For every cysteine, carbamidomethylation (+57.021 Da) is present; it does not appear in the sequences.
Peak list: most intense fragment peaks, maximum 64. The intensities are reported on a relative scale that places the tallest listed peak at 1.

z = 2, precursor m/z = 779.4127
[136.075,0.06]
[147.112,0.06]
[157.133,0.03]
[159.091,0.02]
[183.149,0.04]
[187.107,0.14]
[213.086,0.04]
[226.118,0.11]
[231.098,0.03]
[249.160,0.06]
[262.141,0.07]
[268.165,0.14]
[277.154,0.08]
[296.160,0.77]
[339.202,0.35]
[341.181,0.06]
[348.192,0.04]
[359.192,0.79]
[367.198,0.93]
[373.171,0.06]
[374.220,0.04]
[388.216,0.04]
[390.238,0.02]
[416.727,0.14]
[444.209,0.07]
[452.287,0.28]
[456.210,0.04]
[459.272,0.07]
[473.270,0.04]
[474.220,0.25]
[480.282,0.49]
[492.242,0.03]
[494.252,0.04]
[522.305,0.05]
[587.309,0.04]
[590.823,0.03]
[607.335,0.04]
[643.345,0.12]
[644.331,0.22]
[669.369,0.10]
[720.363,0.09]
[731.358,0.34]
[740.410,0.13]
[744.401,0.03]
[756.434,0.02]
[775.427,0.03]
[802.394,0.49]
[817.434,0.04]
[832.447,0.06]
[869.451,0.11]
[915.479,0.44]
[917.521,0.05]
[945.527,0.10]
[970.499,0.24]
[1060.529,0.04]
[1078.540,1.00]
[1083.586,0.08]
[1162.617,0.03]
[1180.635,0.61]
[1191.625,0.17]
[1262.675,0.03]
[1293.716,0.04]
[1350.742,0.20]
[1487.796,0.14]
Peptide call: (-17.03)-QLAAIYLASGIDPDK [very high]
Modifications: cyclisation to pyroglutamate on the N-terminus; Elemental formula: C71H112N16O23; Monoisotopic mass: 1556.8086 Da; Intensity explained: 71%; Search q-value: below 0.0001; Species: Staphylococcus aureus; Neutral mass: 1556.811 Da
Peak identities: 136.075 (imm. Y), 147.112 (y1), 213.086 (int DP), 249.160 (int IY-CO), 262.141 (y2), 268.165 (a3), 277.154 (int IY), 296.160 (b3), 339.202 (a4), 341.181 (y3-H2O), 348.192 (int AIY), 359.192 (y3), 367.198 (b4), 373.171 (int SGID), 390.238 (int IYL), 452.287 (a5), 456.210 (y4-H2O), 474.220 (y4), 480.282 (b5), 587.309 (y5), 643.345 (b6), 644.331 (y6), 731.358 (y7), 756.434 (b7), 802.394 (y8), 915.479 (y9), 1060.529 (y10-H2O), 1078.540 (y10), 1191.625 (y11)

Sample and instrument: The sample was prepared from Staphylococcus aureus. The proteins were cleaved with trypsin. Analysis was carried out on Orbitrap Fusion Lumos.